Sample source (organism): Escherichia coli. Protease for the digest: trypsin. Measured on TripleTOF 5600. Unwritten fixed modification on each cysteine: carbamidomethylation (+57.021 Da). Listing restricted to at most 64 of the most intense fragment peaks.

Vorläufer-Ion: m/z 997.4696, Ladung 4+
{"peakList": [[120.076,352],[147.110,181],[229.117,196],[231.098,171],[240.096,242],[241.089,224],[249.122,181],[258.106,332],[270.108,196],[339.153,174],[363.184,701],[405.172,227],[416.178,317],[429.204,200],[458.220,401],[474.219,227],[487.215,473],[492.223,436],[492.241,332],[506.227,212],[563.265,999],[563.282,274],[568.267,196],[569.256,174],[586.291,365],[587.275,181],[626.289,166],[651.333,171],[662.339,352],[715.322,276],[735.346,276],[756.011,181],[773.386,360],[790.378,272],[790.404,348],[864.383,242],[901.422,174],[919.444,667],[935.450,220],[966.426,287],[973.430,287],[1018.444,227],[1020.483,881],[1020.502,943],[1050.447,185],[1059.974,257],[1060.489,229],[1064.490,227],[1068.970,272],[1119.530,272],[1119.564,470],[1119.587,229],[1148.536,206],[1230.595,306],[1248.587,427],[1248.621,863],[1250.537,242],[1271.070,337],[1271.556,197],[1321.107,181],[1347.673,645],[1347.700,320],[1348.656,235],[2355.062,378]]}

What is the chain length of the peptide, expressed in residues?
Peptide length = 37 residues.

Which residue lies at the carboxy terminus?
It is lysine (K).

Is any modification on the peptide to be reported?
The answer is no.

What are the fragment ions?
mz,ion
229.12,int VE
231.10,int TE
249.12,int TF
270.11,b3-18
363.18,y3
416.18,b4
474.22,y4-18
487.22,b5
492.22,y4
563.27,y5
568.27,b6-18
569.26,b6-17
586.29,b6
662.34,y6
715.32,b7
790.40,y7
901.42,y8-18
919.44,y8
1018.44,b19^2
1020.48,y9
1059.97,b20-18^2
1068.97,b20^2
1119.56,y10
1230.60,y11-18
1248.59,y11
1271.07,b24^2
1347.67,y12
2355.06,b22

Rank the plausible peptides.
ASEQAVEEQPQAHTEAEAETFAADVVEVTEQVAESEK 0.99

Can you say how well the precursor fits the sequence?
+7.6 ppm, based on a calculated m/z of 997.4620.

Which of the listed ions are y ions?
y3, y4, y5, y6, y7, y8, y9, y10, y11 and y12.

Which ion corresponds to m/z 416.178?
Peak m/z 416.178 -> b4: the first 4 residues (ASEQ), charge 1+.